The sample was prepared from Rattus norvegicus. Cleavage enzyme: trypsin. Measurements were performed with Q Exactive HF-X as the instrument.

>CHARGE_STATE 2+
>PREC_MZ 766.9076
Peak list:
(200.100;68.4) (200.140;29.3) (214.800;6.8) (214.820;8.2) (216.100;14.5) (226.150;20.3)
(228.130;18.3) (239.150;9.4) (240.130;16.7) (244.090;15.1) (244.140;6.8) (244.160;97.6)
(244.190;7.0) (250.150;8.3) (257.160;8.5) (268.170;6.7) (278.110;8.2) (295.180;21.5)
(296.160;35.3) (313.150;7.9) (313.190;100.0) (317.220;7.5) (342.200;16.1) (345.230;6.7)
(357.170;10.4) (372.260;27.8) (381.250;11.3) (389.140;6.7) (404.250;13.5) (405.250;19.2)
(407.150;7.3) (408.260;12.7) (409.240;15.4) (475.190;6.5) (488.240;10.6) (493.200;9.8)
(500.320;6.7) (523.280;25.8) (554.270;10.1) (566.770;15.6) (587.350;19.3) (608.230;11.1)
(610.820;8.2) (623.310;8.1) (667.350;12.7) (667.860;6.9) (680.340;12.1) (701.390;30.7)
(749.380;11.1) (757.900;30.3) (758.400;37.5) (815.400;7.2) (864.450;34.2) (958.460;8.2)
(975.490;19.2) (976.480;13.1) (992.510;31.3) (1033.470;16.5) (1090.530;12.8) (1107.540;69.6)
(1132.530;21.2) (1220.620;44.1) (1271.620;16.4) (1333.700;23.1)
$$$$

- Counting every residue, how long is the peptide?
  Its length is 13 residues.

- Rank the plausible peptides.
  QALLDQYNSQKPK [secure, 99%]

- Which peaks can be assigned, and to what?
  b2 200.100 | int DQ 244.090 | y2 244.160 | int QK 257.160 | int YN 278.110 | b3-H2O 295.180 | b3-NH3 296.160 | b3 313.190 | y6-H2O 2+ 342.200 | y3 372.260 | b4-H2O 408.260 | b4-NH3 409.240 | y8-NH3 2+ 488.240 | int QYNS 493.200 | y4 500.320 | b5-H2O 523.280 | y9 2+ 554.270 | y5 587.350 | y10 2+ 610.820 | y11 2+ 667.350 | y6 701.390 | prec-H2O 2+ 757.900 | prec-NH3 2+ 758.400 | b7-NH3 815.400 | y7 864.450 | y8-NH3 975.490 | y8 992.510 | b9 1033.470 | y9-NH3 1090.530 | y9 1107.540 | y10 1220.620 | b11-H2O 1271.620 | y11 1333.700

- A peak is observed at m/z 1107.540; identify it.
  That's y9 at m/z 1107.540, in other words the last 9 residues (DQYNSQKPK), charge 1+.

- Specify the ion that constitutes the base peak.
  The signal at m/z 313.190 corresponds to b3, namely the first 3 residues (QAL), charge 1+.